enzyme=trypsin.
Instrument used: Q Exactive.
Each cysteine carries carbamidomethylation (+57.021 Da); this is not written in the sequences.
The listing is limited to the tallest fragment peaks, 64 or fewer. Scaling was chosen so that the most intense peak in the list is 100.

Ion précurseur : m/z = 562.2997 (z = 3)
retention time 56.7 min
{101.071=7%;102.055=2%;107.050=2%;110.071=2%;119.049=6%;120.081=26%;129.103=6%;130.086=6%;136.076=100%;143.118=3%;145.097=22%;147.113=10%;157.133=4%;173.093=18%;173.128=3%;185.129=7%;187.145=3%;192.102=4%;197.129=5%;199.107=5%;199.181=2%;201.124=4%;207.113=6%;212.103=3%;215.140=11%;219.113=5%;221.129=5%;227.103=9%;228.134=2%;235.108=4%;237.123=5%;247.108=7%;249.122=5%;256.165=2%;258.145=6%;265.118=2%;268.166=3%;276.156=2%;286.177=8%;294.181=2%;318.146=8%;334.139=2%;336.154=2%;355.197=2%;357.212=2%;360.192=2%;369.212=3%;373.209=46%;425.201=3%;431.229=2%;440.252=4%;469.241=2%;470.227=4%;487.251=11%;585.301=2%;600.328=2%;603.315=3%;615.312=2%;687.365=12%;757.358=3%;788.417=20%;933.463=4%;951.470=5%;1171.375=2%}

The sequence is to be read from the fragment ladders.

The 3+ precursor at m/z 562.2997 corresponds to a neutral mass of 1683.877 Da.

y ions: C-terminus first, starting mass water plus a proton (19.018):
y1 147.113: +128.095 = K
y2 276.156: +129.043 = E
y3 373.209: +97.053 = P
y4 487.251: +114.042 = N
y5 600.328: +113.077 = L/I
y6 687.365: +87.037 = S
y7 788.417: +101.052 = T
y8 951.470: +163.053 = Y
What remains between the final y ion and the whole peptide (MH+)? 733.41 = a gap, left open

b ladder (N-terminus first), start = proton (1.007):
b2 173.093: +172.086 = maybe A + T; order not shown
b3 286.177: +113.084 = L/I
b4 357.212: +71.035 = A

Given the precursor mass, the b ion at 357.212 and the y ion at 951.470 break bonds that are 377.21 apart: a gap, left open

That gives [172.086 Da]LA[377.21 Da]YTSLNPEK; these steps do not settle the rest. L stands for leucine or isoleucine, which have the same mass.

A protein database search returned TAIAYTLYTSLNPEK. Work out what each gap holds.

172.086 = TA (calculated 172.085)
377.21 = YTL (calculated 377.195)
The whole peptide comes to 1683.872 Da, against 1683.877 measured.

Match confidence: secure, 99%
What each peak is:
102.055,immonium E
129.103,y1-H2O
130.086,y1-NH3
136.076,immonium Y
145.097,a2
147.113,y1
157.133,int(AI-CO)
173.093,b2
173.128,int(SL-CO)
185.129,int(AI)
187.145,int(TL-CO)
197.129,int(TL-H2O)
199.107,int(PE-CO)
201.124,int(SL)
207.113,int(AY-CO)
212.103,int(NP)
215.140,int(TL)
227.103,int(PE)
228.134,int(LN)
235.108,int(AY)
237.123,int(YT-CO)
247.108,int(YT-H2O)
256.165,int(AIA)
258.145,y2-H2O
265.118,int(YT)
268.166,b3-H2O
276.156,y2
286.177,b3
318.146,int(AYT-H2O)
336.154,int(AYT)
355.197,y3-H2O
357.212,b4
373.209,y3
469.241,y4-H2O
470.227,y4-NH3
487.251,y4
600.328,y5
603.315,b6-H2O
687.365,y6
788.417,y7
933.463,y8-H2O
951.470,y8